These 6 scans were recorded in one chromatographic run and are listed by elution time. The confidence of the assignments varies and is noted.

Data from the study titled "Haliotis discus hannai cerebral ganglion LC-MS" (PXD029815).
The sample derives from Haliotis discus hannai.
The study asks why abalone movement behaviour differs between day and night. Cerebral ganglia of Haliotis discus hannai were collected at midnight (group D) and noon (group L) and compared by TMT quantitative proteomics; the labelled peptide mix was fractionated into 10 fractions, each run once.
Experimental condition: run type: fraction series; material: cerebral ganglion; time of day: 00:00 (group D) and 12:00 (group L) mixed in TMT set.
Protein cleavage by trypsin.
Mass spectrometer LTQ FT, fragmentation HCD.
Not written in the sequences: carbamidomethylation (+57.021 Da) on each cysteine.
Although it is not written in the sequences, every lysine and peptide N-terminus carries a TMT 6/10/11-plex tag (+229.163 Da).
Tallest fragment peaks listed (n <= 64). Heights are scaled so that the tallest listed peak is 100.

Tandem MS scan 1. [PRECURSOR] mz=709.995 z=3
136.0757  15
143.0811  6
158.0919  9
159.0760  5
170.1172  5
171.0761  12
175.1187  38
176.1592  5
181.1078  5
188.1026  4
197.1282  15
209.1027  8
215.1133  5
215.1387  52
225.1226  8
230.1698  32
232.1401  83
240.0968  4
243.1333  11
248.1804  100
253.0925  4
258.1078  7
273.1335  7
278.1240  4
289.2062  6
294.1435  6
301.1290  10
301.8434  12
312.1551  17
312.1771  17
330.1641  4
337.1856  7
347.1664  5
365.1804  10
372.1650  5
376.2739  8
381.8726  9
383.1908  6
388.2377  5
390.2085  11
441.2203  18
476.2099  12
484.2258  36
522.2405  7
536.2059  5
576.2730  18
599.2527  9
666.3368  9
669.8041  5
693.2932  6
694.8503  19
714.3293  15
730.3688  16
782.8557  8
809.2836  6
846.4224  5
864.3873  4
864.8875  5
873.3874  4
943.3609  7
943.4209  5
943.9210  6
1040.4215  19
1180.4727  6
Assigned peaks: 175.1187 y1; 232.1401 y2; 347.1664 y3; 484.2258 y4; 599.2527 y5; 943.3609 y8; 1040.4215 y9; 158.0919 y1-NH3; 215.1133 y2-NH3; 1180.4727 y11-H2O; 372.1650 int. AYH; 136.0757 Y immonium; 230.1698 cleaved tag
Putative peptide: EISAYHASPPSCDHN(deam)GR, probability 80%

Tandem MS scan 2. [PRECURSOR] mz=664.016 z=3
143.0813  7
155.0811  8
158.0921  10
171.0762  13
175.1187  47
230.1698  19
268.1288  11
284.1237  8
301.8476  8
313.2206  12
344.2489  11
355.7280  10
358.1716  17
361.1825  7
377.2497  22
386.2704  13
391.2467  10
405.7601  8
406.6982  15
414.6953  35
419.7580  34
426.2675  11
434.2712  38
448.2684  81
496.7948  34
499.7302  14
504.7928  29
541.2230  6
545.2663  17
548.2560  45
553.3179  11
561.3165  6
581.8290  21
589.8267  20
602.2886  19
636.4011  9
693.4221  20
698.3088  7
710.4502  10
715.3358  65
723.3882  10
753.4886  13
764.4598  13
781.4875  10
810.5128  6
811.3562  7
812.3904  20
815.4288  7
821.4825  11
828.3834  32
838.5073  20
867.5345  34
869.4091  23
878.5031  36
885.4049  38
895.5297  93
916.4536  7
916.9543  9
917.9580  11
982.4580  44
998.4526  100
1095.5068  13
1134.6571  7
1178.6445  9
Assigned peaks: 175.1187 y1; 361.1825 y3; 545.2663 y5; 602.2886 y6; 715.3358 y7; 358.1716 y7++; 828.3834 y8; 414.6953 y8++; 885.4049 y9; 998.4526 y10; 499.7302 y10++; 1095.5068 y11; 548.2560 y11++; 386.2704 b1; 710.4502 b5; 355.7280 b5++; 781.4875 b6; 391.2467 b6++; 838.5073 b7; 419.7580 b7++; 895.5297 b8; 448.2684 b8++; 496.7948 b9++; 553.3179 b10++; 581.8290 b11++; 723.3882 b14++; 815.4288 b16++; 158.0921 y1-NH3; 698.3088 y7-NH3; 811.3562 y8-NH3; 426.2675 b2-NH3; 636.4011 b4-NH3; 693.4221 b5-NH3; 764.4598 b6-NH3; 821.4825 b7-NH3; 878.5031 b8-NH3; 753.4886 a6; 810.5128 a7; 867.5345 a8; 143.0813 int. P(ox)G-CO; 155.0811 int. GP; 171.0762 int. P(ox)G; 268.1288 int. GPP(ox); 284.1237 int. P(ox)GP(ox); 541.2230 int. P(ox)GPSGE; 230.1698 cleaved tag
Putative peptide: RGPLGAGGPP(ox)GP(ox)P(ox)GPSGER, probability 60% / RGPLGAGGP(ox)P(ox)GPP(ox)GPSGER, probability 10%
These differ only in where the modification sits.

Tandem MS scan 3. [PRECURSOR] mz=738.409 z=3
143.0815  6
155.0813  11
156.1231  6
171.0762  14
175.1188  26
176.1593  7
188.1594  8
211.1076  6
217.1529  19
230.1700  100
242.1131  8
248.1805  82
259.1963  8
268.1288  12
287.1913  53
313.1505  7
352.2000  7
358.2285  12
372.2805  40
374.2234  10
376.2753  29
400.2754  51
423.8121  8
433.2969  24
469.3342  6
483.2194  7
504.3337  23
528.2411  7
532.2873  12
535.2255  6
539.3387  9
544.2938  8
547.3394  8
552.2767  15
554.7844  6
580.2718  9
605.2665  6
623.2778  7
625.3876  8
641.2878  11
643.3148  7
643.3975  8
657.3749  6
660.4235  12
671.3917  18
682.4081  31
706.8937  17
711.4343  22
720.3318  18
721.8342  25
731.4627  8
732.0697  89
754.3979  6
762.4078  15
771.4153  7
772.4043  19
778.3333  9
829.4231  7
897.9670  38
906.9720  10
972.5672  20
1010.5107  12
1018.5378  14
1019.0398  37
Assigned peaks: 376.2753 y1; 433.2969 y2; 217.1529 y2++; 504.3337 y3; 660.4235 y5; 731.4627 y6; 287.1913 b1; 400.2754 b2; 671.3917 b5; 643.3975 y5-NH3; 259.1963 a1; 372.2805 a2; 732.0697 prec-H2O+++; 313.1505 int. GTPG; 230.1700 cleaved tag
Putative peptide: GLP(ox)GTPGMSGRPGAAGVAGK isolated at M+1, probability 35% / GLPGTPGMSGRP(ox)GAAGVAGK isolated at M+1, probability 5%
These differ only in where the modification sits.

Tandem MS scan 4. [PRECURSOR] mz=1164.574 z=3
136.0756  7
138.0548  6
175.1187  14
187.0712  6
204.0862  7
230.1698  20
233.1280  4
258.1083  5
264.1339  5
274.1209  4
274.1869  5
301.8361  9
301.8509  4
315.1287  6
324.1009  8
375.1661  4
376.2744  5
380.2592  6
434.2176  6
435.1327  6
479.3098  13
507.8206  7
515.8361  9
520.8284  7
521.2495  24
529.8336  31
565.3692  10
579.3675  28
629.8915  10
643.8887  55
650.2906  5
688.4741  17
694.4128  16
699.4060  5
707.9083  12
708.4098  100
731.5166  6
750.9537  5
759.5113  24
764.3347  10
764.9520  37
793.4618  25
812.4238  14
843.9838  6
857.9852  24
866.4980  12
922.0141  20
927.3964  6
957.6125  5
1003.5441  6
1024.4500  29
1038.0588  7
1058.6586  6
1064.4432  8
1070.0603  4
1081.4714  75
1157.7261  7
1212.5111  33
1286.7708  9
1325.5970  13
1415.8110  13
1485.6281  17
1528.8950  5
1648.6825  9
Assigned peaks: 175.1187 y1; 274.1869 y2; 434.2176 y3; 521.2495 y4; 650.2906 y5; 764.3347 y6; 927.3964 y7; 1024.4500 y8; 1081.4714 y9; 1212.5111 y10; 1325.5970 y11; 1485.6281 y12; 1648.6825 y13; 688.4741 b2; 759.5113 b3; 380.2592 b3++; 957.6125 b5; 479.3098 b5++; 1058.6586 b6; 529.8336 b6++; 1157.7261 b7; 579.3675 b7++; 1286.7708 b8; 643.8887 b8++; 1415.8110 b9; 708.4098 b9++; 1528.8950 b10; 764.9520 b10++; 793.4618 b11++; 857.9852 b12++; 922.0141 b13++; 1003.5441 b14++; 1064.4432 y9-NH3; 520.8284 b6-H2O++; 699.4060 b9-H2O++; 731.5166 a3; 187.0712 int. GE; 258.1083 int. EQ; 274.1209 int. CL; 315.1287 int. GEQ; 324.1009 int. YC; 375.1661 int. PYN; 136.0756 Y immonium; 230.1698 cleaved tag
Putative peptide: TKAPTTVEELGEQYCLMGPYNESCVR isolated at M+1, probability 99%
Mods: only the fixed ones
Source protein: Glycogen [starch] synthase (Gys, A0A4P2VNX2)
Protein positions: 58-83
Stretches of unproven order: T1-K2, P4-T5

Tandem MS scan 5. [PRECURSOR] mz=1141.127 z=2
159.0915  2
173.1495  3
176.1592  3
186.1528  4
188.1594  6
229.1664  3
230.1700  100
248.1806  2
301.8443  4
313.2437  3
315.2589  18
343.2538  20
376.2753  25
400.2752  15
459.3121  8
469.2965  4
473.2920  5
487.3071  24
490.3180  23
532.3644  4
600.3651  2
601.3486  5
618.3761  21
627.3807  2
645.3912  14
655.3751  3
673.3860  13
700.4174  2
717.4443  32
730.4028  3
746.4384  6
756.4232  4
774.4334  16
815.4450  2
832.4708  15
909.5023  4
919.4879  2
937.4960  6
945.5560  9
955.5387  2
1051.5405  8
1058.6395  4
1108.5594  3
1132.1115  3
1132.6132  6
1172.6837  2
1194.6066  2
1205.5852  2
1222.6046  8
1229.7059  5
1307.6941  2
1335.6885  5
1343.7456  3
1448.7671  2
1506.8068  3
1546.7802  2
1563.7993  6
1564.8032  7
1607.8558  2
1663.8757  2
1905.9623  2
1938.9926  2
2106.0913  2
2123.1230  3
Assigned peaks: 376.2753 y1; 490.3180 y2; 618.3761 y3; 717.4443 y4; 832.4708 y5; 945.5560 y6; 1058.6395 y7; 1172.6837 y8; 1229.7059 y9; 1343.7456 y10; 1506.8068 y11; 1607.8558 y12; 343.2538 b1; 400.2752 b2; 487.3071 b3; 673.3860 b4; 774.4334 b5; 937.4960 b6; 1051.5405 b7; 1108.5594 b8; 1222.6046 b9; 1335.6885 b10; 1448.7671 b11; 1563.7993 b12; 473.2920 y2-NH3; 600.3651 y3-H2O; 601.3486 y3-NH3; 700.4174 y4-NH3; 815.4450 y5-NH3; 469.2965 b3-H2O; 655.3751 b4-H2O; 756.4232 b5-H2O; 919.4879 b6-H2O; 1205.5852 b9-NH3; 1546.7802 b12-NH3; 315.2589 a1; 459.3121 a3; 645.3912 a4; 746.4384 a5; 909.5023 a6; 1194.6066 a9; 1307.6941 a10; 1132.1115 prec-NH3++; 159.0915 W immonium; 230.1700 cleaved tag; 1132.6132 prec-NH3++ isotope; 1564.8032 b12 isotope
Putative peptide: IGSWTYNGNILDVQNK isolated at M+1, probability 99%
Mods: only the fixed ones
Source protein: Acetylcholine binding protein 2 (B3SNJ8)
Protein positions: 166-181
Stretches of unproven order: none

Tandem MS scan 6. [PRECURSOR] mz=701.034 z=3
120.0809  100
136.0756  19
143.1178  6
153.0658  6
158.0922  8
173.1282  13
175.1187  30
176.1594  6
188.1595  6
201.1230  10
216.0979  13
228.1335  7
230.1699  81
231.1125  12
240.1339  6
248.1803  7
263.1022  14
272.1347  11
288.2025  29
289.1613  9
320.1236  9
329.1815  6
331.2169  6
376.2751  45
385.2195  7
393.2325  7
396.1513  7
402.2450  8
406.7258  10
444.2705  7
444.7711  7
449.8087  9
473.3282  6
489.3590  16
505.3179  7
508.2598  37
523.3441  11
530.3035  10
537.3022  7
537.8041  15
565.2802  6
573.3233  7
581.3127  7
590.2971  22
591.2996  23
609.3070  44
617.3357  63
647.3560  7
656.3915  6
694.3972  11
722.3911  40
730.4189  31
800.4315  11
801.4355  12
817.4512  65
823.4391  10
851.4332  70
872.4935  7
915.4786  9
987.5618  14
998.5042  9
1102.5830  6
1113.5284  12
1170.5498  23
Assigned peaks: 175.1187 y1; 289.1613 y2; 402.2450 y3; 530.3035 y4; 617.3357 y5; 730.4189 y6; 817.4512 y7; 987.5618 y9; 1102.5830 y10; 393.2325 b1; 508.2598 b2; 609.3070 b3; 722.3911 b4; 851.4332 b5; 998.5042 b6; 1113.5284 b7; 1170.5498 b8; 158.0922 y1-NH3; 272.1347 y2-NH3; 385.2195 y3-NH3; 800.4315 y7-NH3; 591.2996 b3-H2O; 581.3127 a3; 694.3972 a4; 823.4391 a5; 173.1282 int. LS-CO; 201.1230 int. LS; 216.0979 int. SQ; 228.1335 int. LN; 263.1022 int. FN(deam); 320.1236 int. FN(deam)G; 329.1815 int. ISQ; 120.0809 F immonium; 136.0756 Y immonium; 230.1699 cleaved tag; 801.4355 y7-NH3 isotope
Putative peptide: YDTLEFN(deam)GLSISQLNR isolated at M+1, probability 90%
Mods: deamidation on N7
Source protein: Hemocyanin type 1 (A0A7R6RYX0)
Protein positions: 1133-1148
Stretches of unproven order: none